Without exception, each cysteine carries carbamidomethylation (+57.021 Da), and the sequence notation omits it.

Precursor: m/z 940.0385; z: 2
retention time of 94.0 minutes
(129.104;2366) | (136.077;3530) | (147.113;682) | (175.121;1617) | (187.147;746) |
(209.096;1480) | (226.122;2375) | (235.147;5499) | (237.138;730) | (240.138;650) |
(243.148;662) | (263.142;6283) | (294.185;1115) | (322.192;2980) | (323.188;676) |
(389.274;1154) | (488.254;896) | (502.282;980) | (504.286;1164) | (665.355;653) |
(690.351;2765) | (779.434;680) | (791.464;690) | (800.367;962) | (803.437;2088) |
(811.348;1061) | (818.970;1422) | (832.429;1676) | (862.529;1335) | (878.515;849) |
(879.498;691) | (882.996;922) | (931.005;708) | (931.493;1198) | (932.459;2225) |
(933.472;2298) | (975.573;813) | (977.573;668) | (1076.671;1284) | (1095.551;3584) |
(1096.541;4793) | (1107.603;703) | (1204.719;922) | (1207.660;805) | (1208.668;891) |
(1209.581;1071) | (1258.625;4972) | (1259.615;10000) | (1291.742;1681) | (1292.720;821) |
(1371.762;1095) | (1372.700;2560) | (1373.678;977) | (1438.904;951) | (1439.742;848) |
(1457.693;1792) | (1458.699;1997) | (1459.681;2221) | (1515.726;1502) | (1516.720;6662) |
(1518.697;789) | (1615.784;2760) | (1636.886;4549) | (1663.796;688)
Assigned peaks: 136.08: immonium Y, 175.12: y1, 226.12: b2-NH3, 243.15: b2, 322.19: b3-H2O, 791.46: y6, 818.97: y14 2+, 862.53: y7, 883.00: y15 2+, 931.01: precursor-H2O 2+, 1076.67: y9, 1204.72: y10, 1291.74: y11, 1636.89: y14
Candidate: NKPTFSQTIALLNIYR, probability 0.80
Neutral mass: 1878.062 Da

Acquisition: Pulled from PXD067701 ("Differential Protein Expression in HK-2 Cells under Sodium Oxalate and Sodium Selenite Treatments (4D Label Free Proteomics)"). Species sampled: Homo sapiens. Human proximal tubular HK-2 cells were exposed to sodium oxalate (with sodium selenite also studied) to investigate oxalate-induced injury and ferroptosis by label-free proteomics. These runs hold untreated HK-2 cells and sodium oxalate-treated cells, three replicates each. Conditions of this sample: strain: HK-2; material: cells. Protease: trypsin. Instrument: Q Exactive (fragmentation by HCD).